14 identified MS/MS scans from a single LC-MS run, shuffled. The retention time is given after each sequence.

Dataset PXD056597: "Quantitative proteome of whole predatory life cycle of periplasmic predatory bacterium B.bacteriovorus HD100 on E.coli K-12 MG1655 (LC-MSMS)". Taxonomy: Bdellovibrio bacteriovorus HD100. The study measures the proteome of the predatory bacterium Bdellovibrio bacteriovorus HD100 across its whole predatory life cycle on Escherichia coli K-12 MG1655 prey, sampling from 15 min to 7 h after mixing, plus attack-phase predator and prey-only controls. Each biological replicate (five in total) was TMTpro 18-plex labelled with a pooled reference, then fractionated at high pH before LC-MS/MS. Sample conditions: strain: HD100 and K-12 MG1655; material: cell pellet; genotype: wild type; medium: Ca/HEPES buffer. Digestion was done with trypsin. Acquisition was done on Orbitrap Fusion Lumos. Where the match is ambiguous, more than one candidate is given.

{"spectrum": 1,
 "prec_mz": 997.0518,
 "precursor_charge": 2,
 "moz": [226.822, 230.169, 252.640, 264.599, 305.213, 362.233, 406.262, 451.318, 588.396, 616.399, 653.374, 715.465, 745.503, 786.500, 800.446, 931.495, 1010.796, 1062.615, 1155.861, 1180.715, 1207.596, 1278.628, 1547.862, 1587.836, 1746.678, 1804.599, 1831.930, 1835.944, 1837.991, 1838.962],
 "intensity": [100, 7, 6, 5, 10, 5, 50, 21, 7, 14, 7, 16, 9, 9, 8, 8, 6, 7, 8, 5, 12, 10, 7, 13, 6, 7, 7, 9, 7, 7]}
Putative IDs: {"[TMTpro]-TPLVAFEMFSDK[TMTpro]": 0.99}
Fragment annotation:
305.213 cleaved tag
406.262 b1
451.318 y1
588.396 a3
616.399 b3
653.374 y3
715.465 b4
786.500 b5
800.446 y4
931.495 y5
1062.615 b7
1207.596 y7
1278.628 y8
1587.836 y11
RT: 90.2 min

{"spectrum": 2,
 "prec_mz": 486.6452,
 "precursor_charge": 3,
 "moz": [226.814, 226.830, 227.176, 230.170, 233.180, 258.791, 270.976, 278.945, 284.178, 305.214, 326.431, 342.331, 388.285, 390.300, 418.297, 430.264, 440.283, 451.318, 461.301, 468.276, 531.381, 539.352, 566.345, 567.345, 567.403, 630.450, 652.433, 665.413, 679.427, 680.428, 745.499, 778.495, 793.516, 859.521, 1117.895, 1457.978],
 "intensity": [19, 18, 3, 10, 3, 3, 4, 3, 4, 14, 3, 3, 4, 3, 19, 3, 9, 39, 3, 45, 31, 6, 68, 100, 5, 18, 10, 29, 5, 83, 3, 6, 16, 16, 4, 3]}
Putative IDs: {"[TMTpro]-YVILVDK[TMTpro]": 0.99}
Fragment annotation:
227.176 int. IL
305.214 cleaved tag
440.283 a1
451.318 y1
468.276 b1
539.352 a2
566.345 y2
567.345 b2
652.433 a3
665.413 y3
680.428 b3
778.495 y4
793.516 b4
RT: 75.0 min

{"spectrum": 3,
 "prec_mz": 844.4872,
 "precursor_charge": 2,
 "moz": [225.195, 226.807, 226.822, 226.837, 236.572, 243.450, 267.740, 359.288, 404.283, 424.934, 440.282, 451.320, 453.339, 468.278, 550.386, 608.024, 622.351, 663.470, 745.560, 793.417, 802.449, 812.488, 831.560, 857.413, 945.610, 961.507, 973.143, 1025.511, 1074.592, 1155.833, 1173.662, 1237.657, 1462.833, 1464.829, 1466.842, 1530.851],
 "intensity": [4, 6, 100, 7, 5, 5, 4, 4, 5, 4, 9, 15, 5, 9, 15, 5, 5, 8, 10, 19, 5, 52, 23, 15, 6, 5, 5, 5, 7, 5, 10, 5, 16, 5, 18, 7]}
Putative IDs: {"[TMTpro]-YM[Oxidation]AGNPALVK[TMTpro]": 0.99}
Fragment annotation:
440.282 a1
451.320 y1
468.278 b1
550.386 y2
622.351 b3-CH4SO
663.470 y3
793.417 b5-CH4SO
812.488 prec-CH4SO²⁺
831.560 y5
857.413 b5
945.610 y6
961.507 b7-CH4SO
1025.511 b7
1074.592 b8-CH4SO
1173.662 b9-CH4SO
1237.657 b9
RT: 56.7 min

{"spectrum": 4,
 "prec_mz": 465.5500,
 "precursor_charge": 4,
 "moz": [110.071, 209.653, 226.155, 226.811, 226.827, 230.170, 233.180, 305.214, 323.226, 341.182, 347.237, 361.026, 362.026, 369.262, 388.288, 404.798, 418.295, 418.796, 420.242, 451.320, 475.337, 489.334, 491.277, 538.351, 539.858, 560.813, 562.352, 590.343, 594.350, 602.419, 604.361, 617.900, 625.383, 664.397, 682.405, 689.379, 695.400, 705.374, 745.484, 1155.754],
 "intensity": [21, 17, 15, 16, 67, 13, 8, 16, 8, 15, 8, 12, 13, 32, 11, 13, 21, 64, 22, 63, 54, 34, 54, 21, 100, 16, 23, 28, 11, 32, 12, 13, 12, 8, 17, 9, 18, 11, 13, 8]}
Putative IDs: {"[TMTpro]-K[TMTpro]VIEVGSSK[TMTpro]": 0.99}
Fragment annotation:
305.214 cleaved tag
369.262 b1²⁺
418.796 b2²⁺
451.320 y1
475.337 b3²⁺
538.351 y2
539.858 b4²⁺
617.900 b6²⁺
625.383 y3
664.397 y4-H2O
682.405 y4
RT: 53.5 min

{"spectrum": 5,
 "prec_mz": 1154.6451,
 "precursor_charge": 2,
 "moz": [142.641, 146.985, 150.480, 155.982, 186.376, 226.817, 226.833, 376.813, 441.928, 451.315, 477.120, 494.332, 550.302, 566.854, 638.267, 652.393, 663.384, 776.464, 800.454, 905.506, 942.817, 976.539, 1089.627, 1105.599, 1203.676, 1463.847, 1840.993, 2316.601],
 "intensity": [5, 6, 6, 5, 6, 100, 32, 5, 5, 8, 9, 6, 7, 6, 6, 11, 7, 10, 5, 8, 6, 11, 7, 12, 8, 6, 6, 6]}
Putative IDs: {"[TMTpro]-MNLLEALNPDQISNK[TMTpro]": 0.99}
Fragment annotation:
451.315 y1
550.302 b2
652.393 y3
663.384 b3
776.464 b4
905.506 b5
976.539 b6
1089.627 b7
1105.599 y7
1203.676 b8
RT: 87.7 min

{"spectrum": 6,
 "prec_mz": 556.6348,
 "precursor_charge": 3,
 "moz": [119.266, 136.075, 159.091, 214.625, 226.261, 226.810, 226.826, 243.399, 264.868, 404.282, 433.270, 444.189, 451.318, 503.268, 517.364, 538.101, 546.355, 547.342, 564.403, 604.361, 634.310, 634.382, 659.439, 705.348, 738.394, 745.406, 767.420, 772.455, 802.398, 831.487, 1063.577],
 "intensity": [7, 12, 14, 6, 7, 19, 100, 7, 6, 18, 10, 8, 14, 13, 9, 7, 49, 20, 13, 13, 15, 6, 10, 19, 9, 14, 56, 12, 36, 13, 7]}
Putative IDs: {"[TMTpro]-VFTDVPAMAWAR": 0.99}
Fragment annotation:
159.091 immonium W
404.282 b1
503.268 y4
634.310 y5
634.382 b3-H2O
705.348 y6
767.420 b4
802.398 y7
RT: 85.7 min

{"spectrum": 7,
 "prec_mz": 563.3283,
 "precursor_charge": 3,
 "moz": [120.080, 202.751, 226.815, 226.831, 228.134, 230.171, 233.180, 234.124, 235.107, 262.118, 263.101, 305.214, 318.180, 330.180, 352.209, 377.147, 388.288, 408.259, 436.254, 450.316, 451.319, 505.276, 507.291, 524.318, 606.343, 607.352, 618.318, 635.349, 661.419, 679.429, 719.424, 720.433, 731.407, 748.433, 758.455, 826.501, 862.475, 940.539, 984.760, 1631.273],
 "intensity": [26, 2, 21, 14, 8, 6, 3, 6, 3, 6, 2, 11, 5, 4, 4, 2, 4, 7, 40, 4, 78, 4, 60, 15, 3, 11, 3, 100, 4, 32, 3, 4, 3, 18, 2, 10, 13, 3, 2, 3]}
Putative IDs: {"[TMTpro]-MAQLNFDLK[TMTpro]": 0.99}
Fragment annotation:
120.080 immonium F
228.134 int. LN
234.124 int. NF-CO
235.107 int. FD-CO
262.118 int. NF
263.101 int. FD
305.214 cleaved tag
377.147 int. NFD
408.259 a1
436.254 b1
451.319 y1
507.291 b2
607.352 a3
618.318 b3-NH3
635.349 b3
661.419 y3-H2O
679.429 y3
720.433 a4
731.407 b4-NH3
748.433 b4
826.501 y4
862.475 b5
940.539 y5
RT: 80.3 min

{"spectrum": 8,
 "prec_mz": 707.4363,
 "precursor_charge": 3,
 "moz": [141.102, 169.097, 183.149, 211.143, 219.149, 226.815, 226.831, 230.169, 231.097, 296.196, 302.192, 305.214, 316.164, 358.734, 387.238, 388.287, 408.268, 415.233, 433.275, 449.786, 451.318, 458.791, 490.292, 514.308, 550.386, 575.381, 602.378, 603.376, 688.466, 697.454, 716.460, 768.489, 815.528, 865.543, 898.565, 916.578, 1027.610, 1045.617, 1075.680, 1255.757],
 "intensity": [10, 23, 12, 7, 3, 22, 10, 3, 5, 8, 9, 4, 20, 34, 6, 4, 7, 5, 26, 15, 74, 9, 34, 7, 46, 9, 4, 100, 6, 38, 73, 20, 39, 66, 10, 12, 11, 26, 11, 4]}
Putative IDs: {"[TMTpro]-GQILVTEPLPAFVK[TMTpro]": 0.99}
Fragment annotation:
141.102 int. PA-CO
169.097 int. PA
183.149 int. PL-CO
211.143 int. PL
231.097 int. TE
305.214 cleaved tag
316.164 int. PAF
415.233 int. PAFV
433.275 y5²⁺
451.318 y1
490.292 b2
550.386 y2
575.381 a3
603.376 b3
688.466 a4
697.454 y3
716.460 b4
768.489 y4
815.528 b5
865.543 y5
898.565 b6-H2O
916.578 b6
1027.610 b7-H2O
1045.617 b7
1075.680 y7
1255.757 b9
RT: 86.2 min

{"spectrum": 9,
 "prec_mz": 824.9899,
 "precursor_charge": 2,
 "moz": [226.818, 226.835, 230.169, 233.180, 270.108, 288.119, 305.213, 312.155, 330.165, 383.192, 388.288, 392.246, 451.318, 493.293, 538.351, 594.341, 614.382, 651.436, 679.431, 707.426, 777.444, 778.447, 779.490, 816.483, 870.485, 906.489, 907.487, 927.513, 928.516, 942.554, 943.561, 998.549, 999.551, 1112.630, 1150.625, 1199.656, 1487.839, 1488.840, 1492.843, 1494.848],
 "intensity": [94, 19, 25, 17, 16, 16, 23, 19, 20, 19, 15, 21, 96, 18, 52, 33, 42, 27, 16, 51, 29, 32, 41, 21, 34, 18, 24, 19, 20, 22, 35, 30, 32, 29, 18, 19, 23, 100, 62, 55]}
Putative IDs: {"[TMTpro]-STTLYGALSK[TMTpro]": 0.99}
Fragment annotation:
305.213 cleaved tag
392.246 b1
451.318 y1
493.293 b2
538.351 y2
594.341 b3
651.436 y3
679.431 a4
707.426 b4
779.490 y5
816.483 prec-NH3²⁺
870.485 b5
927.513 b6
928.516 b6+i
942.554 y6
998.549 b7
999.551 b7+i
RT: 66.5 min

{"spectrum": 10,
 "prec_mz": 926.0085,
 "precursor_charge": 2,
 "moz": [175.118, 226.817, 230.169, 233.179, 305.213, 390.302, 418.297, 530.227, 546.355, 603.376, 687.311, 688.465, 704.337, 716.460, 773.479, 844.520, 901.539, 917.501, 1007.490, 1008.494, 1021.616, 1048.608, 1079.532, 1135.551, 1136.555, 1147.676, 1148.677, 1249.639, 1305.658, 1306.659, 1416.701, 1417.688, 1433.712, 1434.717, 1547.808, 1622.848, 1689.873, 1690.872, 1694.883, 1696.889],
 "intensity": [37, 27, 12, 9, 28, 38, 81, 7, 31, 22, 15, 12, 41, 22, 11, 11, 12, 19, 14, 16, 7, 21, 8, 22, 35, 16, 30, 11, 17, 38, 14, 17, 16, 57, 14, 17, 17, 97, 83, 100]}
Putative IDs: {"[TMTpro]-IQGLGAGFVPSVMDR": 0.99}
Fragment annotation:
175.118 y1
305.213 cleaved tag
390.302 a1
418.297 b1
530.227 int. PSVMD
546.355 b2
603.376 b3
687.311 y6-NH3
688.465 a4
704.337 y6
716.460 b4
773.479 b5
844.520 b6
901.539 b7
917.501 prec-NH3²⁺
1007.490 y9
1008.494 y9+i
1048.608 b8
1135.551 y11
1147.676 b9
1305.658 y13
1416.701 y14-NH3
1433.712 y14
RT: 83.3 min

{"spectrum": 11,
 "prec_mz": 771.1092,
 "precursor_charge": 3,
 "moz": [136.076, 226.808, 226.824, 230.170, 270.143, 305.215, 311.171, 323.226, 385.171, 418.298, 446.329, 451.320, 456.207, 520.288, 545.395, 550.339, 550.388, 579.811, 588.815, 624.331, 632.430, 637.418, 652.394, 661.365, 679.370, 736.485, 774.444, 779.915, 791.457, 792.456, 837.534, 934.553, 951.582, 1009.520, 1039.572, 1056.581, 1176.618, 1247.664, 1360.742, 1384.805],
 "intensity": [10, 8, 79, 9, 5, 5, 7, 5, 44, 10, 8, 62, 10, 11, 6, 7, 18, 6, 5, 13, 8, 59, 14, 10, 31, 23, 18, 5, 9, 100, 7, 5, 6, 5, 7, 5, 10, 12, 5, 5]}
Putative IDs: {"[TMTpro]-SWTLPTADALNTVSVK[TMTpro]": 0.99}
Fragment annotation:
270.143 int. PTA
305.215 cleaved tag
385.171 int. PTAD
451.320 y1
456.207 int. PTADA
550.388 y2
637.418 y3
661.365 b3-H2O
679.370 b3
736.485 y4
774.444 b4-H2O
792.456 b4
837.534 y5
934.553 y6-NH3
951.582 y6
1176.618 b8
1247.664 b9
1360.742 b10
RT: 83.9 min

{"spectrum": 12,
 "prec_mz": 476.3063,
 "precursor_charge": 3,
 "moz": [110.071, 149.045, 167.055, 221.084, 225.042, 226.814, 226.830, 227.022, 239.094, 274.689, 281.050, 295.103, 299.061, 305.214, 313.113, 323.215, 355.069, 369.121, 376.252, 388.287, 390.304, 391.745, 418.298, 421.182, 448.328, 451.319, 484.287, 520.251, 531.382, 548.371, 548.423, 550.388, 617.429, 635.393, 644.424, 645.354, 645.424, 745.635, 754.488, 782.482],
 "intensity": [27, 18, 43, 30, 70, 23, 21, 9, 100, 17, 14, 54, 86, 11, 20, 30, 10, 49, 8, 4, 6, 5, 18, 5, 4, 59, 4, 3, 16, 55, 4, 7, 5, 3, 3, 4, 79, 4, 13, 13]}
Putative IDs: {"[TMTpro]-ILNHPPK[TMTpro]": 0.99}
Fragment annotation:
110.071 immonium H
274.689 y2²⁺
305.214 cleaved tag
323.215 y3²⁺
390.304 a1
391.745 b4²⁺
418.298 b1
451.319 y1
531.382 b2
548.371 y2
617.429 a3
645.424 b3
754.488 a4
782.482 b4
RT: 49.7 min

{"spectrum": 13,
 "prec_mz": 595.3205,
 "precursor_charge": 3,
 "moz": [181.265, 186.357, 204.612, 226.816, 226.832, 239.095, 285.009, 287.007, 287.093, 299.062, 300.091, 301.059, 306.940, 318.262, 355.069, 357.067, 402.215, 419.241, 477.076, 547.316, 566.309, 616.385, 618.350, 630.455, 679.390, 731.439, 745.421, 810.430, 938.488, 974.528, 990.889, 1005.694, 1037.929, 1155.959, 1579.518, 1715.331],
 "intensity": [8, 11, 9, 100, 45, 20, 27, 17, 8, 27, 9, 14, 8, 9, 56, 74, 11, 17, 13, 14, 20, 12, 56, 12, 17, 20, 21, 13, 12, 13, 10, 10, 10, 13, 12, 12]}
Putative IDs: {"[TMTpro]-QGGALDQMLFPFR": 0.99}
Fragment annotation:
402.215 y3-NH3
419.241 y3
547.316 b3
566.309 y4
618.350 b4
679.390 y5
731.439 b5
810.430 y6
938.488 y7
974.528 b7
RT: 88.1 min

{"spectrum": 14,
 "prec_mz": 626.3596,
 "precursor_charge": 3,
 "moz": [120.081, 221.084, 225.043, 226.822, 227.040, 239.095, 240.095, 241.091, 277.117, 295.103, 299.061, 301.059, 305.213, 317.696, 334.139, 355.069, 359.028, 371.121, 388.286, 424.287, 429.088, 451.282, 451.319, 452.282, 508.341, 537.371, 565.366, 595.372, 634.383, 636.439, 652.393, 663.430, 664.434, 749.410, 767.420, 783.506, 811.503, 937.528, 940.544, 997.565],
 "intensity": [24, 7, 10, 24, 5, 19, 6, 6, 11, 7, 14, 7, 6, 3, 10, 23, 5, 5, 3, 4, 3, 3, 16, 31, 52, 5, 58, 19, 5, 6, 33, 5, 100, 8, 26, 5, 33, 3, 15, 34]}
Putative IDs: {"[TMTpro]-FIVFEGLDGSGK[TMTpro]": 0.90, "[TMTpro]-FLVFEGLDGSGK[TMTpro]": 0.05}
These differ only by I and L, which have the same mass.
Fragment annotation (first sequence):
120.081 immonium F
277.117 int. FE
305.213 cleaved tag
317.696 y4-H2O²⁺
334.139 int. FEG
424.287 a1
451.319 y1
452.282 b1
508.341 y2
537.371 a2
565.366 b2
595.372 y3
634.383 y4-H2O
636.439 a3
652.393 y4
664.434 b3
749.410 y5-H2O
767.420 y5
783.506 a4
811.503 b4
937.528 y7
940.544 b5
997.565 b6
RT: 87.0 min